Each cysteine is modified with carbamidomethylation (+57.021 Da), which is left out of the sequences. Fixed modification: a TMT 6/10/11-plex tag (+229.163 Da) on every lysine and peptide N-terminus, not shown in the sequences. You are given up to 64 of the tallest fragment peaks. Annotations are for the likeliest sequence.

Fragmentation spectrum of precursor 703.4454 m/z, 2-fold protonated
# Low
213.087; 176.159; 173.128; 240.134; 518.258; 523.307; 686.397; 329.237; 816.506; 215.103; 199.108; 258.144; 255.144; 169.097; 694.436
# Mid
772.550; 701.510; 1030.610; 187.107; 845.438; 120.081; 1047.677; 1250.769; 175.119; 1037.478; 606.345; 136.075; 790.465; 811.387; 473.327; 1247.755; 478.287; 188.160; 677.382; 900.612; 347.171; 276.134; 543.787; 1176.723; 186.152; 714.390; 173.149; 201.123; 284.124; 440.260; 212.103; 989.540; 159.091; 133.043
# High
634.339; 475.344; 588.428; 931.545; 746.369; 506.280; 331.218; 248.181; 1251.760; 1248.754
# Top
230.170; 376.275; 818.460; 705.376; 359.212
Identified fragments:
376.28,y1+
475.34,y2+
588.43,y3+
701.51,y4+
772.55,y5+
900.61,y6+
1047.68,y7+
359.21,b1+
506.28,b2+
634.34,b3+
705.38,b4+
818.46,b5+
931.55,b6+
1030.61,b7+
331.22,a1+
478.29,a2+
606.35,a3+
677.38,a4+
790.47,a5+
694.44,p-H2O++
276.13,int(FQ)
347.17,int(FQA)
120.08,immonium F
230.17,intact tag
Candidate peptides:
#1 EFQALIVK - 0.99
Modifications: only the fixed ones; Monoisotopic mass: 1404.8746 Da; Precursor mass error: +1.1 ppm; Share of listed intensity explained: 67%; Cleavages seen: 7 of 7; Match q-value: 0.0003; Protein match: Lysine-specific demethylase 3A (KDM3A, Q9Y4C1); Protein positions: 169-176; Organism: Homo sapiens; Residues whose order the peaks leave open: none

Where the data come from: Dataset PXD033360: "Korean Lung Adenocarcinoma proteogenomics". Sample species: Homo sapiens. Sample conditions: material: lung tissue; clinical group: never-smoker lung adenocarcinoma without EGFR or ALK alteration; extract: tryptic peptides, high-pH reversed-phase fraction, global proteome; fraction: 10. The protease used was trypsin. Instrument: Q Exactive (fragmentation by HCD).